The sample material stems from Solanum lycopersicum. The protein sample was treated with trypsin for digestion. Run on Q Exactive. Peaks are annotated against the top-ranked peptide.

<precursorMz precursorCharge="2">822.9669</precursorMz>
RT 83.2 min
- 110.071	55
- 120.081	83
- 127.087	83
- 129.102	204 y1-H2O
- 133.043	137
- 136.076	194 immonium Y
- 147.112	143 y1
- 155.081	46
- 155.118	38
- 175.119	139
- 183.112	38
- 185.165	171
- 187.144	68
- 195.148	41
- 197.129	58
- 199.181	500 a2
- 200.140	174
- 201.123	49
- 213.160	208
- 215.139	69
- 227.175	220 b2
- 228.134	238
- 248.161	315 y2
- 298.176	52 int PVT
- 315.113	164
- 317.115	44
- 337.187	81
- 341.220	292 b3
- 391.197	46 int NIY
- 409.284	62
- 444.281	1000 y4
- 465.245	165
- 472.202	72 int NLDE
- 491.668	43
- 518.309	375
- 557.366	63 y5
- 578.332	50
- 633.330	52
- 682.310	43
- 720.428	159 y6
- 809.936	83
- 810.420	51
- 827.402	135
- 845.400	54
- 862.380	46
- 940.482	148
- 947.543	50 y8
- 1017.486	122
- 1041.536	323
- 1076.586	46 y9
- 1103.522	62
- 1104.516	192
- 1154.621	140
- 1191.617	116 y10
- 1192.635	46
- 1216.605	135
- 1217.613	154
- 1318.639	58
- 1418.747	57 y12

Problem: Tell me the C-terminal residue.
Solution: K, lysine.

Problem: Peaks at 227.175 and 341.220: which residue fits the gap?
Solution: The match is asparagine (N): gap 114.045, residue mass 114.043.

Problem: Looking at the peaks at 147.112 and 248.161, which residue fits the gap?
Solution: A difference of 101.049 is observed; it matches threonine (T), residue mass 101.048.

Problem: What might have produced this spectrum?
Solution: LINLDENIYIPVTK 99%

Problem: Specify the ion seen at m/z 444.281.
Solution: The peak at m/z 444.281 is assigned to y4, which represents the last 4 residues (PVTK), charge 1+.

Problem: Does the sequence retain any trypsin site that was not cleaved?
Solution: No missed cleavages.

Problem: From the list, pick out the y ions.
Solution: y1, y2, y4, y5, y6, y8, y9, y10 and y12.